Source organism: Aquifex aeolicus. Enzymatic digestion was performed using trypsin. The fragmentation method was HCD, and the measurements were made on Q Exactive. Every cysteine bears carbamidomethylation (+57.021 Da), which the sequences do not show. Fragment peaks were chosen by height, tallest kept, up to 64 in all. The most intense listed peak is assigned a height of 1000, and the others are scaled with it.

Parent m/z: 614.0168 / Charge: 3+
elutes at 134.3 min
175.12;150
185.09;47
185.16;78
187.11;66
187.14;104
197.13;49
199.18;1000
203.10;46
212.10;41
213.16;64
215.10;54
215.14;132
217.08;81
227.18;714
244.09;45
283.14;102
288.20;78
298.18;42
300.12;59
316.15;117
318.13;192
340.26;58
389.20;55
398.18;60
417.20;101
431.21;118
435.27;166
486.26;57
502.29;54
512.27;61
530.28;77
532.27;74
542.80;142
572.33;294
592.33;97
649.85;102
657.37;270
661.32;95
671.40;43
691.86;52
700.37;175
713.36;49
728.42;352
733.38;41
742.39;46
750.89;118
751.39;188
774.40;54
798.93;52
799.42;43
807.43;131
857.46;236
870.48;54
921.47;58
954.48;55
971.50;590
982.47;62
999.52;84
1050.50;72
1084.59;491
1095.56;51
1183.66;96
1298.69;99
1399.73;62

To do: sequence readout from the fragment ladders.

Precursor m/z 614.0168 at 3+ works out to 1839.029 Da neutral mass.

y ions read from the C-terminal end; the starting point is water plus a proton (19.018):
y1 175.12: +156.10 = R
y2 288.20: +113.08 = L/I
y3 435.27: +147.07 = F
y4 572.33: +137.06 = H
y5 671.40: +99.07 = V
y6 728.42: +57.02 = G
y7 857.46: +129.04 = E
y8 971.50: +114.04 = N
y9 1084.59: +113.09 = L/I
y10 1183.66: +99.07 = V
y11 1298.69: +115.03 = D
y12 1399.73: +101.04 = T
From the final y ion to the whole peptide (MH+): 440.31 = a stretch that the mass alone does not identify

b ladder (N-terminus first), start = proton (1.007):
b2 227.18: +226.17 = a gap consistent with L/I + L/I
b3 340.26: +113.08 = L/I

From b 340.26, y 1399.73 and the neutral mass: 101.05 = T

That gives <gap 226.17>LTTDVLNEGVHFLR; these steps do not settle the rest. L is written for L/I.

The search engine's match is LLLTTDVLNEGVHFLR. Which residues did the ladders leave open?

226.17: LL, 226.168 by calculation
Calculated mass 1839.025 Da; observed 1839.029 Da.

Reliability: 0.99
Assignments:
199.18: a2
227.18: b2
971.50: y8
1084.59: y9
728.42: y6
572.33: y4
857.46: y7
318.13: int(TTD)
751.39: y13 2+ M+1
700.37: y12 2+
435.27: y3
175.12: y1
542.80: y9 2+
215.14: int(LT)
807.43: y14 2+
750.89: y13 2+
431.21: int(LTTD)
316.15: int(TDV)
187.14: int(LT-CO)
649.85: y11 2+
417.20: int(TTDV)
1298.69: y11
592.33: y10 2+
1183.66: y10
217.08: int(TD)
185.16: int(VL-CO)
288.20: y2
187.11: int(DV-CO)
213.16: int(VL)
1399.73: y12
300.12: int(TTD-H2O)
340.26: b3
486.26: y8 2+
954.48: y8-NH3
215.10: int(DV)
691.86: y12-NH3 2+
197.13: int(LT-H2O)
185.09: int(TT-H2O)
742.39: y13-NH3 2+
203.10: int(TT)
244.09: int(NE)
671.40: y5